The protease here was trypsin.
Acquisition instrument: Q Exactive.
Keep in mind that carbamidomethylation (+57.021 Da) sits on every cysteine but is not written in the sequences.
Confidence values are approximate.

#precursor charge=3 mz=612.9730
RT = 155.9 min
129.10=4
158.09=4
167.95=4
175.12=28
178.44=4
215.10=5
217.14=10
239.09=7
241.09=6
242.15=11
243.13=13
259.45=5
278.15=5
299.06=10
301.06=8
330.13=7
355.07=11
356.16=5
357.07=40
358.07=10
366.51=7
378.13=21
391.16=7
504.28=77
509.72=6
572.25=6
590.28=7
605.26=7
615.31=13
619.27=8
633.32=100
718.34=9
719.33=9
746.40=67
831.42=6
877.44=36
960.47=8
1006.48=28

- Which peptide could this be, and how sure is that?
  LQFDDVLEMLESLER
Estimated confidence: almost certain

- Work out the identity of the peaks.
  175.12 y1, 504.28 y4, 633.32 y5, 746.40 y6, 877.44 y7, 1006.48 y8, 242.15 b2, 619.27 b5, 718.34 b6, 831.42 b7, 960.47 b8, 158.09 y1-17, 615.31 y5-18, 243.13 LE internal, 330.13 DDV internal, 378.13 FDD internal, 391.16 QFD internal

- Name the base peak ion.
  The ion y5 gives the peak at m/z 633.32; it corresponds to the last 5 residues (ESLER), charge 1+.